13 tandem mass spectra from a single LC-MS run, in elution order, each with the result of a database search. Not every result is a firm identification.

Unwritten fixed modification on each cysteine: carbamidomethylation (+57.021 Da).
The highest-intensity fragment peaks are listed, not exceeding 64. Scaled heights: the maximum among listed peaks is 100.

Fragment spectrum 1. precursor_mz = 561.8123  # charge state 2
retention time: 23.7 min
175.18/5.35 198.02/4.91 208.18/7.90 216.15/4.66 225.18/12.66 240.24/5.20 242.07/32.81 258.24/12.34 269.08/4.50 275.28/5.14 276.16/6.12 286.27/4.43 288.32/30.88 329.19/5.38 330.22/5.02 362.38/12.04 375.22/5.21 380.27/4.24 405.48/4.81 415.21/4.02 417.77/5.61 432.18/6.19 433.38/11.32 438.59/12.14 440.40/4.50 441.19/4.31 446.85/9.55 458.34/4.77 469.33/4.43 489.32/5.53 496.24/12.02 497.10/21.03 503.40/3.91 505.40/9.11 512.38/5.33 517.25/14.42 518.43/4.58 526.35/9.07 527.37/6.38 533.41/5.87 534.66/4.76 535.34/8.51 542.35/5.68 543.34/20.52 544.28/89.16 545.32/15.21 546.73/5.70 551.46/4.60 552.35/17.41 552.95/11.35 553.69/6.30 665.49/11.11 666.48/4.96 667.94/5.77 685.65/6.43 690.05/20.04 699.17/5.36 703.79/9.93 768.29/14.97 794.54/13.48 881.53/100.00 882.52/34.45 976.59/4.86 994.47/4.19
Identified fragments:
225.18  b2-NH3
242.07  b2
258.24  y2-NH3
275.28  y2
329.19  b3
458.34  b4
505.40  y8^2
533.41  y4-H2O
551.46  y4
552.95  prec-H2O^2
665.49  y5
666.48  y5 M+1
794.54  y6
881.53  y7
882.52  y7 M+1
976.59  b8
Proposed sequence: LQSENLYKK
Probability correct: 0.99
Alternatives: nothing close
Calculated monoisotopic mass: 1121.6081 Da; Backbone bonds with an ion: 7 of 8; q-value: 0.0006; Protein match: Nebulin (Neb, A0A571BF58); Residues: 5668-5676; Observed mass: 1121.610 Da

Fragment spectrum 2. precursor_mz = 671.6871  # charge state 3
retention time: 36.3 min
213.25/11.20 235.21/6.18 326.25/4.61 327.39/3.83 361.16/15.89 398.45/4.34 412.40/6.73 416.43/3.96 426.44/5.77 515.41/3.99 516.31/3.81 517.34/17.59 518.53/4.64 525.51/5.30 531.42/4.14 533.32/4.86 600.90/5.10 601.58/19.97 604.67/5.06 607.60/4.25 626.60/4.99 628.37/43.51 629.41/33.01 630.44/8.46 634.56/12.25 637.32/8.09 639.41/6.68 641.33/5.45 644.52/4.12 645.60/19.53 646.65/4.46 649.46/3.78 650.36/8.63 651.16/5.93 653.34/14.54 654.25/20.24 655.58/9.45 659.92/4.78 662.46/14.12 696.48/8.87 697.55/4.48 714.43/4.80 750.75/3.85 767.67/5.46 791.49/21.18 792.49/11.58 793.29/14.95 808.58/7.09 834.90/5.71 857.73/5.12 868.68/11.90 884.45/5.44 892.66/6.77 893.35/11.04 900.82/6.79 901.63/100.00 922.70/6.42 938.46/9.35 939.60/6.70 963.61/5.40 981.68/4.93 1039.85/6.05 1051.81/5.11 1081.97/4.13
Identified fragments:
213.25  b2
416.43  y3
517.34  y4
518.53  y4 M+1
628.37  y5-NH3 or y15-H2O^3
645.60  y5
646.65  y5 M+1
653.34  b6-H2O
791.49  y6-NH3
792.49  y6-NH3 M+1
793.29  y12^2
808.58  y6
857.73  y13^2
922.70  y7
1051.81  y8
Proposed sequence: LVSENKYKENYQTQLR
Probability correct: 0.99
Alternatives: nothing close
Calculated monoisotopic mass: 2012.0327 Da; Backbone bonds with an ion: 9 of 15; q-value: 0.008; Observed mass: 2012.039 Da

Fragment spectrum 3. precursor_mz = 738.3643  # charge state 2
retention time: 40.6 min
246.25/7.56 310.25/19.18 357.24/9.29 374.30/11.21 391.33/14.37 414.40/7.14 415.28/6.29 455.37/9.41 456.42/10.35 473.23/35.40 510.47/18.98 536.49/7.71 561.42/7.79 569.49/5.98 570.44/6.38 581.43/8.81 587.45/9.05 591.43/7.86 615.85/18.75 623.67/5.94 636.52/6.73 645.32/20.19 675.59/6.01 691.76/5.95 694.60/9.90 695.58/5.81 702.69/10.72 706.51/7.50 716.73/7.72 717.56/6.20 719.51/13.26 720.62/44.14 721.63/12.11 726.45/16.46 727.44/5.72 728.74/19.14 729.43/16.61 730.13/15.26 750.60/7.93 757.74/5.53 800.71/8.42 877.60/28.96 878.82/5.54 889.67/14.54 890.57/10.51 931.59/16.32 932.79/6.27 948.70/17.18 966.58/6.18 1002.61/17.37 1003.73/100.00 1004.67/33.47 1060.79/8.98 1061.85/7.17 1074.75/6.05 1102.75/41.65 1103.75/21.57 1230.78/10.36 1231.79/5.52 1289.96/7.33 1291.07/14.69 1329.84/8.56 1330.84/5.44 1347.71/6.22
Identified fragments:
246.25  b2
310.25  y2
357.24  b3-NH3
374.30  b3
455.37  b4-H2O
456.42  b4-NH3
473.23  b4
510.47  y4
569.49  b5-H2O
570.44  b5-NH3
587.45  b5
615.85  y10^2
726.45  y6
727.44  y6 M+1
729.43  prec-H2O^2
750.60  b6
889.67  y7
890.57  y7 M+1
948.70  b8-H2O
966.58  b8
1003.73  y8
1004.67  y8 M+1
1102.75  y9
1103.75  y9 M+1
1230.78  y10
1231.79  y10 M+1
1329.84  b11
1330.84  b11 M+1
Proposed sequence: MNKVNYSESLYK
Probability correct: 0.99
Alternatives: nothing close
Calculated monoisotopic mass: 1474.7126 Da; Backbone bonds with an ion: 8 of 11; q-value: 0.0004; Protein match: Nebulin (Neb, A0A571BF58); Residues: 2986-2997; Observed mass: 1474.714 Da

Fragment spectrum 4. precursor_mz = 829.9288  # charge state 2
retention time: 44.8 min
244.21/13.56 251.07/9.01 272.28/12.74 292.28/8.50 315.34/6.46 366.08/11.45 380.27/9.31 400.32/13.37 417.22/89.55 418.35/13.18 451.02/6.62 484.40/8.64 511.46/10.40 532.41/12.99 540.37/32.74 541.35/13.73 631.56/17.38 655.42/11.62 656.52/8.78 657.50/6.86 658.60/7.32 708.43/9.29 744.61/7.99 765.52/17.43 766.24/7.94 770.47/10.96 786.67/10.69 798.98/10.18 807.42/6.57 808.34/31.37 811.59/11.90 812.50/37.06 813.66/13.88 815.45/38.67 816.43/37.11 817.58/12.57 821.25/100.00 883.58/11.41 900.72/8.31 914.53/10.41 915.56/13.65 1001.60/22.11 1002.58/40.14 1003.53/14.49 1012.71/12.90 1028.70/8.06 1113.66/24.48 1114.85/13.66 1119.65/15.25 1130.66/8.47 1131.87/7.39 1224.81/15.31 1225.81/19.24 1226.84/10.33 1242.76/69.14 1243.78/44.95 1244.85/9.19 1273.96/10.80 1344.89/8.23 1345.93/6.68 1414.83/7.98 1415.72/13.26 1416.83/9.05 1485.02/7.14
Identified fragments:
244.21  b2
315.34  b3
400.32  y3-NH3
417.22  y3
418.35  y3 M+1
451.02  y7^2
511.46  b5-H2O
532.41  y4
631.56  y5
708.43  y12^2
765.52  y13^2
770.47  y6-NH3
821.25  prec-H2O^2
883.58  y7-NH3
900.72  y7
1012.71  y8-NH3
1028.70  b9
1113.66  y9-NH3
1114.85  y9-NH3 M+1
1130.66  y9
1224.81  b11-H2O
1225.81  y10-H2O or b11-NH3
1242.76  b11
1243.78  y10
1244.85  y10 M+1
1344.89  y11
1345.93  y11 M+1
1415.72  y12
1416.83  y12 M+1
1485.02  b13
Proposed sequence: ENATLTELRVDNQR
Probability correct: 0.99
Alternatives: nothing close
Calculated monoisotopic mass: 1657.8384 Da; Backbone bonds with an ion: 10 of 13; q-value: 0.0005; Protein match: Tropomodulin-4 (Tmod4, Q9JLH8); Residues: 278-291; Observed mass: 1657.843 Da

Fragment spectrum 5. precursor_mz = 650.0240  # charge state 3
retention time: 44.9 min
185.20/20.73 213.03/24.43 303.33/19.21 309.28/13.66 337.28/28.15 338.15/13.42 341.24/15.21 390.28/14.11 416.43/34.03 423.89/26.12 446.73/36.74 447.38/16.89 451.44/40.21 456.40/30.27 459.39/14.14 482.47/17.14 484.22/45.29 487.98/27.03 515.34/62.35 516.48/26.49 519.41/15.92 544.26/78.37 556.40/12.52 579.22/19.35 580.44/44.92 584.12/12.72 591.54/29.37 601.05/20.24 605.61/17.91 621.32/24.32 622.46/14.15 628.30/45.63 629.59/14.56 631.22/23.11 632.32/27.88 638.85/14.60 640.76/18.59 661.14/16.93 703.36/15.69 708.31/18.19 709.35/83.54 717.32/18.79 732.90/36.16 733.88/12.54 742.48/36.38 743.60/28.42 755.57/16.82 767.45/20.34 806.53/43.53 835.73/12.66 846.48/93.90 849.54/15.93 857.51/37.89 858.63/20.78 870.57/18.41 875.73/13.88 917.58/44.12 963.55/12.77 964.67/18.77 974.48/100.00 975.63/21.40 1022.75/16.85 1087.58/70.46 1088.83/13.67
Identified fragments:
303.33  y2
337.28  b4
416.43  y3
446.73  b9^2
482.47  b10^2
484.22  b5
515.34  y4
516.48  y4 M+1
621.32  b6
628.30  y5
661.14  b13^2
708.31  b7
717.32  b14^2
732.90  y13^2
742.48  y6
806.53  y14^2
857.51  y7
858.63  y7 M+1
963.55  b10
Proposed sequence: GAAHFHSLAAQDNLVLKR
Probability correct: 0.99
Alternatives: nothing close
Calculated monoisotopic mass: 1947.0439 Da; Backbone bonds with an ion: 12 of 17; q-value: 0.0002; Protein match: Nebulin-related-anchoring protein (Nrap, Q80XB4); Residues: 340-357; Observed mass: 1947.050 Da

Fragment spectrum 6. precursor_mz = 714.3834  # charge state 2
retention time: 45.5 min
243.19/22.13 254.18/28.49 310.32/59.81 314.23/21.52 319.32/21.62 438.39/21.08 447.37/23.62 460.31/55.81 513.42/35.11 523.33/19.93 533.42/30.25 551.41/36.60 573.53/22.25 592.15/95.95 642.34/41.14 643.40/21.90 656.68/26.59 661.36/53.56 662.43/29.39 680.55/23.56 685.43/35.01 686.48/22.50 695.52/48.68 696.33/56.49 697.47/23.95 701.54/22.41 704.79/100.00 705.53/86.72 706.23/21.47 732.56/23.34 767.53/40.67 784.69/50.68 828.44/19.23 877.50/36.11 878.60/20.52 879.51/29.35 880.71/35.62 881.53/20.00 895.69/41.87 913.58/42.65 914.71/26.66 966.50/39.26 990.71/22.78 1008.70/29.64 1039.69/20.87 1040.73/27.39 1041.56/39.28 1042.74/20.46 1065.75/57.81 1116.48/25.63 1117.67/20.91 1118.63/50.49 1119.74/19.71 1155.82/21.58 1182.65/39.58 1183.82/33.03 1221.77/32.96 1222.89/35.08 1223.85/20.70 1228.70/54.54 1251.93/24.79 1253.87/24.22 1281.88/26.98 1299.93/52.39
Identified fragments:
310.32  y2
438.39  y3
551.41  y4
661.36  b6
662.43  b6 M+1
680.55  y5
705.53  prec-H2O^2
767.53  y6
877.50  b8
878.60  b8 M+1
895.69  y7
990.71  b9
1008.70  y8
1065.75  y9
1118.63  b10
1119.74  b10 M+1
1228.70  y10
1281.88  b11
1299.93  y11
Proposed sequence: KAYGLQSELQYK
Probability correct: 0.99
Alternatives: nothing close
Calculated monoisotopic mass: 1426.7456 Da; Backbone bonds with an ion: 11 of 11; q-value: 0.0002; Protein match: Nebulin-related-anchoring protein (Nrap, Q80XB4); Residues: 670-681; Observed mass: 1426.752 Da

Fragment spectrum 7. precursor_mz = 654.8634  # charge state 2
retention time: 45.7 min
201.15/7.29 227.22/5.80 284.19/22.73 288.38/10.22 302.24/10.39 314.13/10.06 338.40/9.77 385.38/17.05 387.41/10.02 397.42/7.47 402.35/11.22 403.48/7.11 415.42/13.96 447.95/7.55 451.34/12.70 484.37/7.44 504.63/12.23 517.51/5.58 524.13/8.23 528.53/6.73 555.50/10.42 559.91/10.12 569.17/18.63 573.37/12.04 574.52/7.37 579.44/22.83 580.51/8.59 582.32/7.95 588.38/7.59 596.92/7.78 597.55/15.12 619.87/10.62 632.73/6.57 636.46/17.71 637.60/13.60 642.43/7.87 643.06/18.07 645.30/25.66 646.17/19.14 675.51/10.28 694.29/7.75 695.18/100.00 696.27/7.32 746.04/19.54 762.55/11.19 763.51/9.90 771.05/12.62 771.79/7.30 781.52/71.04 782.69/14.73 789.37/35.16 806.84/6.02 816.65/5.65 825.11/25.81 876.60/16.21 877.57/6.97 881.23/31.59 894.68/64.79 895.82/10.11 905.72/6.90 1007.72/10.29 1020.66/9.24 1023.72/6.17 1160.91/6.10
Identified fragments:
284.19  b3-H2O
302.24  b3
338.40  y2
397.42  b4-H2O
415.42  b4
447.95  y7^2
451.34  y3
504.63  y8^2
528.53  b5
569.17  y9^2
579.44  y4
580.51  y4 M+1
781.52  y6
782.69  y6 M+1
876.60  y7-H2O
894.68  y7
895.82  y7 M+1
1007.72  y8
Proposed sequence: ATEILSDKIYR
Probability correct: 0.99
Alternatives: nothing close
Calculated monoisotopic mass: 1307.7085 Da; Backbone bonds with an ion: 7 of 10; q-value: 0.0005; Protein match: Nebulin (Neb, A0A571BF58); Residues: 2919-2929; Observed mass: 1307.712 Da

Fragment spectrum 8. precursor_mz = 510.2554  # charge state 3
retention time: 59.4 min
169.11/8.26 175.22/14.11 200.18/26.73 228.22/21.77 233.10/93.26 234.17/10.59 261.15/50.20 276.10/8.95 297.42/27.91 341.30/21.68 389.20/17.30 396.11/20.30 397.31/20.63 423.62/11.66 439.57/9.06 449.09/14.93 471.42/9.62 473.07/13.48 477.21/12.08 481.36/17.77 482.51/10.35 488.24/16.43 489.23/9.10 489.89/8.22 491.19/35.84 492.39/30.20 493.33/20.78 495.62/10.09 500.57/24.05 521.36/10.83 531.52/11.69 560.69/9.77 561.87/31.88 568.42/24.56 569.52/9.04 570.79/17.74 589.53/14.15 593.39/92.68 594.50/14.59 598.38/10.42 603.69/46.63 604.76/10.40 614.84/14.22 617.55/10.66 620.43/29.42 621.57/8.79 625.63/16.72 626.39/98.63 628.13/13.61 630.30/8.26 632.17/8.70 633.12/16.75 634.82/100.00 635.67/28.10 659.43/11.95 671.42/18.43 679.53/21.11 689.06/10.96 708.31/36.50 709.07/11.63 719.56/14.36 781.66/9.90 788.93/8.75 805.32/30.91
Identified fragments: nothing assigned
Proposed sequence: unassigned
Observed mass: 1527.744 Da

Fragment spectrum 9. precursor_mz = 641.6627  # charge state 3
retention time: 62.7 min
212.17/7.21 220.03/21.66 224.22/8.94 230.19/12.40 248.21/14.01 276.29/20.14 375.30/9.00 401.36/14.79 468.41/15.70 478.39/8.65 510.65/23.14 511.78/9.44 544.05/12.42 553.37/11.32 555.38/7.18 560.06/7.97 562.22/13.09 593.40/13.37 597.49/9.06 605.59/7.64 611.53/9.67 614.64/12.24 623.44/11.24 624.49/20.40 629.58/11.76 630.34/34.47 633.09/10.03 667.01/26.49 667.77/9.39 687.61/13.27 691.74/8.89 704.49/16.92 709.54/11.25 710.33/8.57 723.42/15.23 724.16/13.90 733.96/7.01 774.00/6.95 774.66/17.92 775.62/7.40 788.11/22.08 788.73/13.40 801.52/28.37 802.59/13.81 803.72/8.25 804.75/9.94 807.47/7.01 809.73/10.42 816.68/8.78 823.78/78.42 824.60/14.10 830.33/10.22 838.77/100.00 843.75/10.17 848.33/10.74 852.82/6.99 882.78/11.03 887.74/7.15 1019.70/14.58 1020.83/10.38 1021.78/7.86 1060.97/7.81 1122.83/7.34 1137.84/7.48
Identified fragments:
230.19  y2-H2O or b2-H2O
248.21  y2 or b2
401.36  y7^2
478.39  b4
544.05  y9^2
562.22  b9^2
593.40  y10^2
667.01  y11^2
704.49  y6
723.42  y12^2
788.11  y13^2
801.52  y7
802.59  y7 M+1
838.77  y14^2 or b14^2
1122.83  b9
Proposed sequence: CSTELFVREPPIM[Oxidation]VTK
Probability correct: 0.99
Alternatives: nothing close
Calculated monoisotopic mass: 1921.9642 Da; Backbone bonds with an ion: 7 of 15; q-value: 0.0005; Protein match: Myosin-binding protein C, slow-type (Mybpc1, A0A571BEN1); Residues: 318-333; Observed mass: 1921.966 Da

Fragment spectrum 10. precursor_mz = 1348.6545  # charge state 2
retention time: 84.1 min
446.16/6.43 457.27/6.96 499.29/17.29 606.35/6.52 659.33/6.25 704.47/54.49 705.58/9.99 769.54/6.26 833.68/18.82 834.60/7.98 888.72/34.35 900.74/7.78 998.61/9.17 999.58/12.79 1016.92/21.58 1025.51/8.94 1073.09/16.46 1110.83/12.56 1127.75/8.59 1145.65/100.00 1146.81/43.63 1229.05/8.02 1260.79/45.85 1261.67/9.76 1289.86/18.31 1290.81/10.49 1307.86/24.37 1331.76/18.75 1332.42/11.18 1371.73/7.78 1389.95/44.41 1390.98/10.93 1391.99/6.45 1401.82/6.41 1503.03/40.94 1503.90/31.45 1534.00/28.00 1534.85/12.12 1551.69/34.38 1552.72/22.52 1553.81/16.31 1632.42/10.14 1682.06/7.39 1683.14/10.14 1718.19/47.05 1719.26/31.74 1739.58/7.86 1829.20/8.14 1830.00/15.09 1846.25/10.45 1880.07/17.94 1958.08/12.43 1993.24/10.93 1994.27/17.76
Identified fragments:
606.35  b5-H2O
704.47  y6
705.58  y6 M+1
833.68  b7-H2O
888.72  y8
998.61  y9-H2O
1016.92  y9
1127.75  y10-H2O
1145.65  y10
1146.81  y10 M+1
1260.79  y11
1261.67  y11 M+1
1289.86  b11-H2O
1307.86  b11
1371.73  y12-H2O
1389.95  y12
1390.98  y12 M+1
1503.03  y13
1503.90  y13 M+1
1534.00  b13-H2O
1551.69  b13
1552.72  b13 M+1
1718.19  y15
1719.26  y15 M+1
1829.20  y16-NH3
1846.25  y16
1880.07  b16
1993.24  b17
Proposed sequence: EFEMSNLQSKIEDEQALGMQLQK
Probability correct: 0.99
Alternatives: nothing close
Calculated monoisotopic mass: 2695.2833 Da; Backbone bonds with an ion: 10 of 22; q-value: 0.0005; Observed mass: 2695.294 Da

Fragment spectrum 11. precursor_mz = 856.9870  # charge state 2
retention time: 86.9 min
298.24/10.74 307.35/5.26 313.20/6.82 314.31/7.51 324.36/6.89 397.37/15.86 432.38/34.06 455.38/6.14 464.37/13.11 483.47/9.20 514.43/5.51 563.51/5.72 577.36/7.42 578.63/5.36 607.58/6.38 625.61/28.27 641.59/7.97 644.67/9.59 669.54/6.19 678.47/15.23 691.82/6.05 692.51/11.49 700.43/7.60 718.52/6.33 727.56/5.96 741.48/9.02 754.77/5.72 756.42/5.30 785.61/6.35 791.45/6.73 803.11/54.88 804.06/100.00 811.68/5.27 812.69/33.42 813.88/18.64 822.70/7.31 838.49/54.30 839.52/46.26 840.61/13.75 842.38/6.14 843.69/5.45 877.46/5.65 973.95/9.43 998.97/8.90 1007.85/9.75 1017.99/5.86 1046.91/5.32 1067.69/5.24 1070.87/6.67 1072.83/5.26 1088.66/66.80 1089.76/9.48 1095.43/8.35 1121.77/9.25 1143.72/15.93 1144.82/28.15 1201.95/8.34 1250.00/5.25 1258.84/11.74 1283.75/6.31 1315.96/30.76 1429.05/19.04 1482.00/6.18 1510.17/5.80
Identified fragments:
455.38  b5
464.37  y4
577.36  y5
607.58  b7-H2O
625.61  b7
678.47  y6
1007.85  a11
1070.87  y10-H2O
1088.66  y10
1089.76  y10 M+1
1201.95  y11
1250.00  b13
1258.84  y12
1315.96  y13
1429.05  y14
1482.00  a15
Proposed sequence: GKVIGGLPDVVTIMEGK
Probability correct: 0.99
Alternatives: nothing close
Calculated monoisotopic mass: 1711.9542 Da; Backbone bonds with an ion: 8 of 16; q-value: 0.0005; Protein match: Myomesin 2 (Myom2, Q14BI5); Residues: 1344-1360; Observed mass: 1711.959 Da

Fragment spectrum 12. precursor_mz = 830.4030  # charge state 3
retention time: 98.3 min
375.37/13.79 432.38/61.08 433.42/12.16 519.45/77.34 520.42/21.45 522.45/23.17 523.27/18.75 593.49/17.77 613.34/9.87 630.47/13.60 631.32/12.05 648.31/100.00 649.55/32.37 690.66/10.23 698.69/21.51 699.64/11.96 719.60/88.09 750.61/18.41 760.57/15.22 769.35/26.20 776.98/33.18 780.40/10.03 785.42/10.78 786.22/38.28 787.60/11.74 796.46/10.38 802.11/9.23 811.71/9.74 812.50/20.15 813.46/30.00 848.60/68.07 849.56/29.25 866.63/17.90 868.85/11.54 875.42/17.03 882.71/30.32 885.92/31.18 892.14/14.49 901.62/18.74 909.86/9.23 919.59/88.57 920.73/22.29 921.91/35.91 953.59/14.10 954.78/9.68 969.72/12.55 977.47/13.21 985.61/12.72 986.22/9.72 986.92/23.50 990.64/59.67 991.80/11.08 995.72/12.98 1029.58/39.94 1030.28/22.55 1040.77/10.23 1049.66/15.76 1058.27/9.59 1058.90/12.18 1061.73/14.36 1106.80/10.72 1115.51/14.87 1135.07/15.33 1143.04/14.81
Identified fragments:
375.37  y5
432.38  y6
433.42  y6 M+1
519.45  y7
520.42  y7 M+1
630.47  b6-H2O or y8-H2O
648.31  y8
719.60  b7 or y9
750.61  b15^2
786.22  b16^2
848.60  y10
849.56  y10 M+1
882.71  b8
885.92  y20^2 or b18^2
901.62  y11-H2O
919.59  y11
920.73  y11 M+1
921.91  y21^2 or b19^2
986.22  b20^2
990.64  y12
991.80  y12 M+1
995.72  b9
1029.58  b21^2
1058.27  b22^2
1061.73  y13
Proposed sequence: SSMKTLAYLFSGAAAAAEAESGGGGGK
Probability correct: 0.99
Alternatives: nothing close
Calculated monoisotopic mass: 2488.1904 Da; Backbone bonds with an ion: 10 of 26; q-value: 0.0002; Protein match: Myosin-1 (Myh1, Q5SX40); Residues: 615-641; Observed mass: 2488.187 Da

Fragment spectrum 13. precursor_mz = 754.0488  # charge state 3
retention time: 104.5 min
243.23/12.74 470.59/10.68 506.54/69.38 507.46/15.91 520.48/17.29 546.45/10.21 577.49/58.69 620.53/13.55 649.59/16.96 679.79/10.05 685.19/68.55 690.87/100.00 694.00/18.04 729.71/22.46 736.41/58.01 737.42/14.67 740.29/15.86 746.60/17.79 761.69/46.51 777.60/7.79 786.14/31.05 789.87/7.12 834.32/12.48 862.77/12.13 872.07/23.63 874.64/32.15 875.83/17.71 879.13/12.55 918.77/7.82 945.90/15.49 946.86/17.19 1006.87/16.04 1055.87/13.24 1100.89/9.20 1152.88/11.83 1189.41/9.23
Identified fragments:
506.54  y4
507.46  y4 M+1
520.48  b5
577.49  y5
649.59  b13-H2O^2
685.19  b14-H2O^2
690.87  y6
694.00  b14^2
761.69  y7
786.14  b16^2
874.64  y8
875.83  y8 M+1
945.90  y9
1006.87  y20^2
Proposed sequence: TFSLANTHADDAAAIAIADMLK
Probability correct: 0.90
Alternatives: nothing close
Calculated monoisotopic mass: 2259.1205 Da; Backbone bonds with an ion: 8 of 21; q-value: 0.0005; Protein match: Leiomodin-2 (Lmod2, Q3UHZ5); Residues: 251-272; Observed mass: 2259.125 Da

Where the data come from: The sample analysed here came from Mus musculus. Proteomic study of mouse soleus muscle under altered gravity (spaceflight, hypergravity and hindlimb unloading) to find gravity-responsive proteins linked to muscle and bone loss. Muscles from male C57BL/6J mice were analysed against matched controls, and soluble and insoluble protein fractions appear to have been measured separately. enzyme=trypsin. These are CID spectra acquired on LTQ Orbitrap Elite. Fragment tolerance: 0.5 m/z.